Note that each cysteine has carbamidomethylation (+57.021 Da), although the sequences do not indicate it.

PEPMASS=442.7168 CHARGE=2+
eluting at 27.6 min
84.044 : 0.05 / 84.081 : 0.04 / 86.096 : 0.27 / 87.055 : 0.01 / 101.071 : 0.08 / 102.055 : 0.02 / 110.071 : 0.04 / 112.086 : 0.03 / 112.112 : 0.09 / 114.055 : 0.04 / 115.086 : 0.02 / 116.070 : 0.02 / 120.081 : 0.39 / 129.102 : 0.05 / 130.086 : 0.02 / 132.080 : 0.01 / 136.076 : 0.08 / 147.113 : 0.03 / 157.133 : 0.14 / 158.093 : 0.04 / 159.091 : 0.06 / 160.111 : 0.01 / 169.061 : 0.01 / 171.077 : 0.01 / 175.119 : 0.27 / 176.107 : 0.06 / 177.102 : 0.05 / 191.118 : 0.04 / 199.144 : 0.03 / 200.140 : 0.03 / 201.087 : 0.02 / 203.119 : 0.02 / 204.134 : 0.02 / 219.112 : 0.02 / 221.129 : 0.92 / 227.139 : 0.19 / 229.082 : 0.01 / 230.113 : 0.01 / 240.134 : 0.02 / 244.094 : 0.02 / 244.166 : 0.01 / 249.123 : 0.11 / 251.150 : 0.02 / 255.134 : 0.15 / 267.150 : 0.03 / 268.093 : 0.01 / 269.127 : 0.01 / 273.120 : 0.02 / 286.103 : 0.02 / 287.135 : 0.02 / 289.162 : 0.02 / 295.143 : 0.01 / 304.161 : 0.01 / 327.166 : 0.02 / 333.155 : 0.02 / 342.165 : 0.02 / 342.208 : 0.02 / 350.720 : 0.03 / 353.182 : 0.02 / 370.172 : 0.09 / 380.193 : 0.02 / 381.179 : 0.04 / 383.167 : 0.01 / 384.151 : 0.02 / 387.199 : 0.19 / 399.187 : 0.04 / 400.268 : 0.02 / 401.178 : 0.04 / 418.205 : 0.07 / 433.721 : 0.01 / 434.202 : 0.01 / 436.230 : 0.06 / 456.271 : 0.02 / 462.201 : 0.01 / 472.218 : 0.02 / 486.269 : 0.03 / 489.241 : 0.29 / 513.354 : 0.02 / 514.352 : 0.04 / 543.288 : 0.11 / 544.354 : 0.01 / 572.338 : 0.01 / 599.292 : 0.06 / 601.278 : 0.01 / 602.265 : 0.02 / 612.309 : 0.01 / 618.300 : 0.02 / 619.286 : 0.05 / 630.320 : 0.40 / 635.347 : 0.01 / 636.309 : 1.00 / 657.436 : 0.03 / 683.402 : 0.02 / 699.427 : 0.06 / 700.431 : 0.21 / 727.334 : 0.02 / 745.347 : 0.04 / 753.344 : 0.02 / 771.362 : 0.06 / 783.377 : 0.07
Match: TFFANER
Confidence in the match: high, 99%
Modifications: none
Monoisotopic mass: 883.4188 Da
Matched intensity: 50%
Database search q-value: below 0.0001
Protein: Vacuolar transporter chaperone complex subunit 2 (vtc2, A0A125YS36)
Neutral mass: 883.419 Da
Residues the ladder does not order: none
Peak assignments:
175.119 y1
304.161 y2
418.205 y3
489.241 y4
636.309 y5
783.377 y6
249.123 b2
158.093 y1-17
287.135 y2-17
401.178 y3-17
472.218 y4-17
618.300 y5-18
619.286 y5-17
221.129 a2
434.202 prec-17^2
191.118 internal-FA-28
219.112 internal-FA
244.094 internal-NE
267.150 internal-FF-28
295.143 internal-FF
333.155 internal-FAN
462.201 internal-FANE
84.044 E-18 immonium
87.055 N immonium
102.055 E immonium
112.086 R-17 immonium
120.081 F immonium

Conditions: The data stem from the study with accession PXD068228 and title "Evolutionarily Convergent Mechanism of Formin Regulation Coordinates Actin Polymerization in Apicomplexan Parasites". The sample material stems from Toxoplasma gondii ME49. Conditions of this sample: strain: ME49; extract: in-gel tryptic digest. The digest was prepared with trypsin. For these measurements the instrument was Orbitrap Eclipse.